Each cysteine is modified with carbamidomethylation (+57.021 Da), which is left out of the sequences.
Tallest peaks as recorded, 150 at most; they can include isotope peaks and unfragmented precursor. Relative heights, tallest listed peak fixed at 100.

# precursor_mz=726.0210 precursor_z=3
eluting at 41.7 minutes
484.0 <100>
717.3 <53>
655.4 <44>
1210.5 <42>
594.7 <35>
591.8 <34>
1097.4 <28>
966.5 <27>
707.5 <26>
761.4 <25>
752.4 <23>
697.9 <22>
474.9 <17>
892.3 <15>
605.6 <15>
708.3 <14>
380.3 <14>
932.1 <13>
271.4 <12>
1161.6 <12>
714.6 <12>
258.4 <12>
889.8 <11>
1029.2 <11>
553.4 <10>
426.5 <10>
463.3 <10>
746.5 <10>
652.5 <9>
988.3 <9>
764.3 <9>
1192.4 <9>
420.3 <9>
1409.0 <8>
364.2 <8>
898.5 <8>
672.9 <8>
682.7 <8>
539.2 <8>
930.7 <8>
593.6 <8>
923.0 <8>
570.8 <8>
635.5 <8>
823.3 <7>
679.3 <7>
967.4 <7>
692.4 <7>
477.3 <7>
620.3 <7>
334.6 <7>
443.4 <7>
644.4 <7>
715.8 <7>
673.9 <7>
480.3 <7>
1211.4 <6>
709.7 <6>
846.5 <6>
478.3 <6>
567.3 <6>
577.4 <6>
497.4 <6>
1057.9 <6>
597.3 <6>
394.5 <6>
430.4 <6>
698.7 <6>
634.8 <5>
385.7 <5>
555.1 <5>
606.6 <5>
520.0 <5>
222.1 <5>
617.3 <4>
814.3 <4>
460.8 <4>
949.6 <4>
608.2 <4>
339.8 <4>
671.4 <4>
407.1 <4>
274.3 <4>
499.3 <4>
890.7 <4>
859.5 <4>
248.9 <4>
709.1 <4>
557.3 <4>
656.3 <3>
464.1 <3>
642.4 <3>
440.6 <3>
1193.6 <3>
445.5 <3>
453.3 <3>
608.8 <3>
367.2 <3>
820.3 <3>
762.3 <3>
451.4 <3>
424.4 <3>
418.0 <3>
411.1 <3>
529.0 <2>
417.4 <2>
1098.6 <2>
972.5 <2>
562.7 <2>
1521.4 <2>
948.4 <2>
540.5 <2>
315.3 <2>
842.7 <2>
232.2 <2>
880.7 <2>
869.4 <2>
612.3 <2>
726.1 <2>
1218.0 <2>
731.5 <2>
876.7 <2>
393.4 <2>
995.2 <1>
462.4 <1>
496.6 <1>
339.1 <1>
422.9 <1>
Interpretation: TDYPGTESM(+15.99)VIPTIPQPGEK (prob. 90%)
Formula: C95H150N22O34S
Precursor mass error: +0.3 ppm
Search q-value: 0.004
Observed mass: 2175.041 Da
Annotated peaks: 315.3 y3-H2O, 430.4 y4, 477.3 b4, 484.0 y9++, 617.3 b6-H2O, 655.4 y6, 656.3 y6 iso1, 697.9 y13-H2O++, 752.4 b14-H2O++, 761.4 b14++, 764.3 b7, 966.5 y9, 967.4 y9 iso1, 1029.2 y19-H2O++, 1097.4 b10, 1098.6 b10 iso1, 1161.6 y11-NH3, 1210.5 b11, 1211.4 b11 iso1

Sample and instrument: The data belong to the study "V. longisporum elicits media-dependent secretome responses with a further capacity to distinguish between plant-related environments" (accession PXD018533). Organism(s): Verticillium longisporum. Sample details: strain: Vl43; material: culture supernatant (exoproteome); medium: simulated xylem medium; time: 4 days in test medium after 4 days pre-culture. Protease for the digest: trypsin. The instrument was LTQ Orbitrap Velos, and the fragmentation method was CID. Fragments were measured at unit resolution, so match them within 0.5 m/z.